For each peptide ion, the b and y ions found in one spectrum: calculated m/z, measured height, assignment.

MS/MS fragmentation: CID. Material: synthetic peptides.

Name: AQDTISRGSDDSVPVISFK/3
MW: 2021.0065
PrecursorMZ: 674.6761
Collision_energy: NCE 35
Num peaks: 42
200.103 4 b2
247.652 1 y4(2+)
294.181 2 y2
297.186 2 y5(2+)
315.130 5 b3
345.713 18 y6(2+)
381.213 6 y3
386.701 3 b7(2+)
395.247 6 y7(2+)
415.212 4 b8(2+)
416.178 4 b4
494.297 6 y4
496.277 7 y9(2+)
516.241 10 b10(2+)
529.262 10 b5
553.790 6 y10(2+)
573.755 8 b11(2+)
593.366 6 y5
597.306 7 y11(2+)
616.294 8 b6
617.271 17 b12(2+)
625.817 7 y12(2+)
666.805 36 b13(2+)
690.419 64 y6
747.383 23 y14(2+)
764.866 2 b15(2+)
772.395 6 b7
789.487 20 y7
803.925 10 y15(2+)
821.408 12 b16(2+)
829.416 1 b8
854.449 19 y16(2+)
876.519 7 y8
911.963 100 y17(2+)
916.448 6 b9
938.458 18 b18(2+)
991.546 6 y9
1106.573 6 y10
1146.502 2 b11
1233.534 1 b12
1250.626 1 y12
1332.603 5 b13

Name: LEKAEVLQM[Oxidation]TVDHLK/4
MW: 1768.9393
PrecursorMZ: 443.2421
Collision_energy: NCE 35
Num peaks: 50
133.090 1 y3(3+)
147.113 11 y1
171.432 6 y4(3+)
186.118 3 b3(2+)
199.132 43 y3(2+)
204.455 1 y5(3+)
221.637 2 b4(2+)
238.138 1 y6(3+)
243.134 20 b2
256.645 2 y4(2+)
260.197 7 y2
286.158 5 b5(2+)
287.150 3 y7(3+)
306.179 3 y5(2+)
335.692 19 b6(2+)
356.703 20 y6(2+)
367.530 39 y9(3+)
371.229 5 b3
392.234 25 b7(2+)
397.256 18 y3
400.553 27 y10(3+)
430.221 37 y7(2+)
442.266 1 b4
443.567 1 y11(3+)
456.263 23 b8(2+)
467.247 6 y12(3+)
494.250 50 y8(2+)
504.257 34 b13(3+)
509.945 38 y13(3+)
512.283 65 y4
529.781 11 b9(2+)
541.952 43 b14(3+)
550.792 100 y9(2+)
571.309 38 b5
580.305 13 b10(2+)
600.326 17 y10(2+)
611.351 30 y5
664.848 3 y11(2+)
670.377 44 b6
687.353 22 b12(2+)
700.366 33 y12(2+)
712.399 26 y6
755.882 8 b13(2+)
764.414 1 y13(2+)
783.461 6 b7
812.424 1 b14(2+)
859.434 4 y7
911.520 1 b8
987.493 1 y8
1058.555 1 b9

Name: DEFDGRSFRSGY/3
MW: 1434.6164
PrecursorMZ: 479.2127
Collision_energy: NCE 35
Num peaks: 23
182.081 2 y1
239.103 1 y2
241.622 1 y4(2+)
245.077 19 b2
315.156 1 y5(2+)
326.135 1 y3
358.672 1 y6(2+)
360.651 1 b6(2+)
392.145 2 b3
404.167 1 b7(2+)
465.233 18 y8(2+)
482.236 1 y4
507.172 1 b4
522.747 27 y9(2+)
555.752 1 b9(2+)
596.281 100 y10(2+)
599.268 1 b10(2+)
627.779 1 b11(2+)
629.304 1 y5
660.802 1 y11(2+)
716.336 1 y6
720.295 1 b6
807.327 1 b7

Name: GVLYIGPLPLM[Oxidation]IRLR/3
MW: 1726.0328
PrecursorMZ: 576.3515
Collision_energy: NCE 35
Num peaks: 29
175.119 1 y1
222.656 1 y3(2+)
270.181 8 b3
279.198 1 y4(2+)
288.203 1 y2
409.257 1 y6(2+)
433.245 12 b4
444.304 1 y3
514.326 1 y8(2+)
546.329 30 b5
557.388 1 y4
562.852 44 y9(2+)
591.363 100 y10(2+)
603.350 12 b6
647.905 59 y11(2+)
700.403 1 b7
704.424 1 y5
720.426 1 b13(2+)
729.437 42 y12(2+)
776.968 1 b14(2+)
785.979 16 y13(2+)
813.487 1 b8
817.508 1 y6
910.540 1 b9
914.560 1 y7
1023.624 1 b10
1027.645 1 y8
1181.719 1 y10
1283.743 1 b12

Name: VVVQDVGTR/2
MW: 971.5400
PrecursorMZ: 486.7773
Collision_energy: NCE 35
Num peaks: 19
175.119 2 y1
199.144 36 b2
274.145 1 y5(2+)
276.167 3 y2
298.213 11 b3
333.188 17 y3
338.175 1 y6(2+)
387.709 65 y7(2+)
426.271 6 b4
432.257 10 y4
437.243 4 y8(2+)
541.298 7 b5
547.283 26 y5
640.366 7 b6
675.342 41 y6
697.388 2 b7
774.410 100 y7
798.436 1 b8
873.479 3 y8

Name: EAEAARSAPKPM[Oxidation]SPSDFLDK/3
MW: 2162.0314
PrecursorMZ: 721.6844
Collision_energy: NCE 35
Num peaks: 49
201.087 1 b2
262.140 13 y2
319.163 1 y5(2+)
330.130 1 b3
358.172 1 b7(2+)
362.679 1 y6(2+)
375.224 6 y3
393.691 1 b8(2+)
401.167 1 b4
411.206 2 y7(2+)
442.217 1 b9(2+)
472.204 1 b5
506.265 1 b10(2+)
522.292 55 y4
528.239 1 y9(2+)
554.791 5 b11(2+)
576.766 86 y10(2+)
628.305 9 b6
628.309 9 b12(2+)
637.319 4 y5
640.813 3 y11(2+)
671.825 4 b13(2+)
689.340 16 y12(2+)
724.351 1 y6
763.867 3 b15(2+)
768.374 37 y14(2+)
786.374 48 b8
821.380 100 b16(2+)
821.404 100 y7
846.425 3 y15(2+)
881.943 10 y16(2+)
883.427 7 b9
894.915 10 b17(2+)
908.436 30 y8
917.462 7 y17(2+)
951.457 15 b18(2+)
981.983 9 y18(2+)
1008.970 66 b19(2+)
1011.522 86 b10
1017.502 1 y19(2+)
1055.471 6 y9
1108.575 1 b11
1152.524 23 y10
1255.610 1 b12
1280.619 1 y11
1342.642 1 b13
1377.672 1 y12
1439.695 1 b14
1535.741 1 y14

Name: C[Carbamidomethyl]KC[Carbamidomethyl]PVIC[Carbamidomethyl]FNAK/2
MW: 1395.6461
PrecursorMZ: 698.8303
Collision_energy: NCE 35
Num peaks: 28
218.150 1 y2
289.133 13 b2
320.150 1 y5(2+)
323.146 3 b5(2+)
332.193 1 y3
376.692 1 y6(2+)
426.226 1 y7(2+)
449.164 38 b3
474.752 1 y8(2+)
479.261 5 y4
533.238 3 b8(2+)
546.216 2 b4
554.768 8 y9(2+)
590.259 1 b9(2+)
618.815 4 y10(2+)
625.778 8 b10(2+)
639.292 21 y5
645.285 14 b5
752.376 13 y6
758.369 12 b6
851.444 3 y7
918.399 2 b7
948.497 100 y8
1065.468 2 b8
1108.528 51 y9
1179.511 2 b9
1236.623 1 y10
1250.548 4 b10

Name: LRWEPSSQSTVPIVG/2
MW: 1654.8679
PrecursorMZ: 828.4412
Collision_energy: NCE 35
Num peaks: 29
270.192 1 b2
288.192 1 y3
385.245 33 y4
456.272 1 b3
484.313 2 y5
492.749 1 b8(2+)
536.265 1 b9(2+)
585.314 9 b4
585.361 9 y6
636.323 7 b11(2+)
672.393 1 y7
682.367 2 b5
684.849 5 b12(2+)
741.391 15 b13(2+)
769.399 2 b6
790.925 46 b14(2+)
800.451 2 y8
856.431 1 b7
887.483 1 y9
974.515 1 y10
984.490 5 b8
1071.522 8 b9
1071.568 8 y11
1172.569 4 b10
1200.611 1 y12
1271.638 100 b11
1368.691 1 b12
1386.690 1 y13
1481.775 1 b13

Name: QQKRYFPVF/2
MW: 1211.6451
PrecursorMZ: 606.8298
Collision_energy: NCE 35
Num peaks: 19
257.124 5 b2
265.155 3 y2
271.164 2 b4(2+)
362.207 50 y3
385.219 14 b3
426.230 4 b6(2+)
474.756 9 b7(2+)
509.276 22 y4
524.290 100 b8(2+)
541.320 8 b4
542.801 10 y8(2+)
672.339 2 y5
704.384 7 b5
828.440 13 y6
851.452 54 b6
948.505 2 b7
956.535 16 y7
1047.573 5 b8
1084.594 1 y8

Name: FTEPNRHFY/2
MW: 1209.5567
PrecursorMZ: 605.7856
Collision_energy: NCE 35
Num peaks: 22
182.081 1 y1
249.123 5 b2
329.150 19 y2
368.680 2 y5(2+)
373.185 1 b6(2+)
378.166 2 b3
417.206 17 y6(2+)
441.714 19 b7(2+)
466.208 4 y3
475.219 1 b4
481.728 11 y7(2+)
515.249 100 b8(2+)
532.251 12 y8(2+)
589.262 2 b5
622.310 2 y4
736.353 2 y5
745.363 7 b6
833.405 58 y6
882.422 35 b7
962.448 10 y7
1029.490 1 b8
1063.496 1 y8

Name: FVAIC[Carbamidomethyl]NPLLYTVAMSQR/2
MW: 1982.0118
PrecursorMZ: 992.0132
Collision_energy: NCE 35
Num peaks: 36
303.178 2 y2
318.181 6 b3
390.210 33 y3
431.265 8 b4
478.237 4 y8(2+)
521.250 28 y4
534.779 1 y9(2+)
591.296 7 b5
591.321 7 y10(2+)
592.287 71 y5
639.847 1 y11(2+)
691.356 28 y6
705.339 12 b6
776.884 7 y13(2+)
792.403 74 y7
802.392 3 b7
833.426 17 y14(2+)
868.945 37 y15(2+)
915.476 18 b8
918.479 2 y16(2+)
955.467 100 y8
1028.560 29 b9
1068.551 31 y9
1181.635 7 y10
1191.623 25 b10
1278.688 92 y11
1292.671 9 b11
1391.739 11 b12
1392.730 51 y12
1462.776 12 b13
1552.761 55 y13
1593.817 16 b14
1665.845 6 y14
1680.849 2 b15
1736.882 3 y15
1808.907 2 b16